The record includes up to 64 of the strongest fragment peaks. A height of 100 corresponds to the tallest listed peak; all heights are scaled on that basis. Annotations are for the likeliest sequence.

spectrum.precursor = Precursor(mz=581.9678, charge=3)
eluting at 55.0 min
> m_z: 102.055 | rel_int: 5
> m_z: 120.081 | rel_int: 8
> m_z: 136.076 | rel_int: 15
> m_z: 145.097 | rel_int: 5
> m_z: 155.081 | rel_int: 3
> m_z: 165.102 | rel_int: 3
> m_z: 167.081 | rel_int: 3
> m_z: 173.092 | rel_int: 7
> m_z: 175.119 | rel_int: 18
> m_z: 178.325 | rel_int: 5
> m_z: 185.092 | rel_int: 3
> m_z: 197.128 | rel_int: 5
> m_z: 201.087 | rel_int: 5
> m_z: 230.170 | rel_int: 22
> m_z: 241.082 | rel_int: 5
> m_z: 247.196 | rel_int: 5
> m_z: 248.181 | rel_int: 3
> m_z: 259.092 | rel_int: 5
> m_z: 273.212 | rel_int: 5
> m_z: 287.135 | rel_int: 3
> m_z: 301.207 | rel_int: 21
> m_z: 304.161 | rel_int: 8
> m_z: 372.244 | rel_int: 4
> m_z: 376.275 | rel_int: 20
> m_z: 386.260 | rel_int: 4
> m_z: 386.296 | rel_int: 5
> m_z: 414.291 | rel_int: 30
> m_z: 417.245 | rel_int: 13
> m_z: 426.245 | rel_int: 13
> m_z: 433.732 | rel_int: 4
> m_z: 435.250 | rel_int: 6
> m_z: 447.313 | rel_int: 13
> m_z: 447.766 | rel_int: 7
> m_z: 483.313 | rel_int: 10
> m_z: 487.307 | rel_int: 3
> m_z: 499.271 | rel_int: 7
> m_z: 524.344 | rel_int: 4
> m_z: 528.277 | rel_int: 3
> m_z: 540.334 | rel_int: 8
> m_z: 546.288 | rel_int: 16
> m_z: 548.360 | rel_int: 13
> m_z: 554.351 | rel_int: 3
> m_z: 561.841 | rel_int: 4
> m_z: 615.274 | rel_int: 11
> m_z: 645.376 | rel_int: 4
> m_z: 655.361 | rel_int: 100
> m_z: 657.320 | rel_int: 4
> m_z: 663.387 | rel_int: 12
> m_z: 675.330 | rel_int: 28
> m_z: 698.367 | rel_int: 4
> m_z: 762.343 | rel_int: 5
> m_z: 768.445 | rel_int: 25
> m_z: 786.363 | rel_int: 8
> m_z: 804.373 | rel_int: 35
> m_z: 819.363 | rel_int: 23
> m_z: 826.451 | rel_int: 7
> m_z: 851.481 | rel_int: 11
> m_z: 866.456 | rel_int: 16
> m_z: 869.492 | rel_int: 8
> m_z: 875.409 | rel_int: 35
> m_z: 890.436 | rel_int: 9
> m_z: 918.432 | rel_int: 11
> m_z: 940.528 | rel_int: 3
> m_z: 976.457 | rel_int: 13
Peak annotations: 102.055 -> immonium E | 145.097 -> internal TA-CO | 155.081 -> internal TA-H2O | 173.092 -> internal TA | 175.119 -> y1 | 201.087 -> internal AE | 230.170 -> intact tag | 241.082 -> internal EE-H2O | 259.092 -> internal EE | 273.212 -> a1 | 287.135 -> y2-NH3 | 301.207 -> b1 | 304.161 -> y2 | 386.296 -> a2 | 414.291 -> b2 | 417.245 -> y3 | 483.313 -> b3 | 528.277 -> y4-H2O | 540.334 -> b4 | 546.288 -> y4 | 655.361 -> b5 | 657.320 -> y5-H2O | 675.330 -> y5 | 768.445 -> b6 | 786.363 -> y6-H2O | 804.373 -> y6 | 851.481 -> b7-H2O | 869.492 -> b7 | 875.409 -> y7 | 940.528 -> b8 | 976.457 -> y8
Best candidate: [TMT6plex]-AIS[Dehydrated]GDLTAEEELER - highly likely, 85%; something unlisted - less likely, 15%
Modified residues: a TMT 6/10/11-plex tag on the N-terminus and dehydration on S3; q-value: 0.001; Species: Mus musculus; Residues whose order the peaks leave open: none

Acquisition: The sample analysed here came from Mus musculus. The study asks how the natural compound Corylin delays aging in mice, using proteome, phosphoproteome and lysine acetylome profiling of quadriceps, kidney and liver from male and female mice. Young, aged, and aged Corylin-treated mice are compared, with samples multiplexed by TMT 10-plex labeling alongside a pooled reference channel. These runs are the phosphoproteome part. Recorded for this sample: strain: C57BL/6J; material: quadriceps muscle; extract: TiO2 phosphopeptide enrichment (acetyl-lysine flow-through); sex: female; mixed groups: young, aged, aged + Corylin, pooled reference. Digestion: trypsin. The experiment used Orbitrap Fusion Lumos as its mass spectrometer.